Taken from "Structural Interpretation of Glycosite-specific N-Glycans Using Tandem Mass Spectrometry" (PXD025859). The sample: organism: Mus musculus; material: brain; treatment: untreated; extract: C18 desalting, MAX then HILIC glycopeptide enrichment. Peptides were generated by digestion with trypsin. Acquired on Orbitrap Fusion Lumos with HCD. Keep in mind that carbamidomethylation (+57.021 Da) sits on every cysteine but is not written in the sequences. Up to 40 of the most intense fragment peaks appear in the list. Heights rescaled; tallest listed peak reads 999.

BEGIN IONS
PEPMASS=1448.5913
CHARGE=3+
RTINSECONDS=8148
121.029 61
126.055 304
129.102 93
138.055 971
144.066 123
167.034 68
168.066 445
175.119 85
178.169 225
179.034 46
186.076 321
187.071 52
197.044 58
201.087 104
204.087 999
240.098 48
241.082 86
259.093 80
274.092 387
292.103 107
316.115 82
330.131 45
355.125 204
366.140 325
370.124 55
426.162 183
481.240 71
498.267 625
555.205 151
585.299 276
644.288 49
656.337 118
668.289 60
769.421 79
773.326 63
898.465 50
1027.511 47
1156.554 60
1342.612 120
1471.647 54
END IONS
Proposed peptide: (pyro)-QQDAEIQGNSDGSQVGEDAGEEEEEEEEGEEEELASPPER 0.90
Formula: C172H259N47O85
Calculated monoisotopic mass: 4342.7389 Da
Backbone bonds with an ion: 15 of 39
Species: Mus musculus
Labelled peaks:
175.119 y1
498.267 y4
585.299 y5
656.337 y6
769.421 y7
898.465 y8
1027.511 y9
1156.554 y10
1342.612 y12
1471.647 y13
240.098 b2
355.125 b3
426.162 b4
555.205 b5
668.289 b6
481.240 y4-NH3
316.115 int(DAE)